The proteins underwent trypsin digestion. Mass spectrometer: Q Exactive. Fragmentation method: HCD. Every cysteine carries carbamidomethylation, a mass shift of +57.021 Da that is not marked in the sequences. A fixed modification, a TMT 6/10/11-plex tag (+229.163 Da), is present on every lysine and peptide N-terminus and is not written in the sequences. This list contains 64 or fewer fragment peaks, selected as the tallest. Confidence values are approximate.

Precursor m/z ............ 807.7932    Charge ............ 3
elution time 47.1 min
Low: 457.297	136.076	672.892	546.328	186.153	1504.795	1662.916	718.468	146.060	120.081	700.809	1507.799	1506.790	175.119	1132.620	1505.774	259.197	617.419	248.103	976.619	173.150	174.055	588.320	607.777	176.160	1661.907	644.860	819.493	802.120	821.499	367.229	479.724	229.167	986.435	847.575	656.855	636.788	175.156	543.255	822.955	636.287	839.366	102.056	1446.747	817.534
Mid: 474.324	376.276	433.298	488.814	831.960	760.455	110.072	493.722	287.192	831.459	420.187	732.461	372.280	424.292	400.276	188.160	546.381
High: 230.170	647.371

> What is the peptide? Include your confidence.
GIGW[Trp->Kynurenin]IPSGSLEDEKNK
Confidence: 90%

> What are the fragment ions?
immonium E at 102.056; tag ion at 230.170; a1+ at 259.197; b1+ at 287.192; a2+ at 372.280; y1+ at 376.276; b2+ at 400.276; y3++ at 424.292; b3+ at 457.297; y4++ at 488.814; y5++ at 546.328; b4+ at 647.371; a5+ at 732.461; b5+ at 760.455; prec-NH3+++ at 802.120; y11++ at 831.459; y11++ iso1 at 831.960; y3+ at 847.575; y4+ at 976.619; y11+ at 1661.907; y11+ iso1 at 1662.916

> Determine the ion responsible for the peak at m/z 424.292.
The peak at m/z 424.292 belongs to y3++, i.e. the last 3 residues (KNK), charge 2+.

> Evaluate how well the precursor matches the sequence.
Calculated m/z 807.7913 implies an error of +2.4 ppm.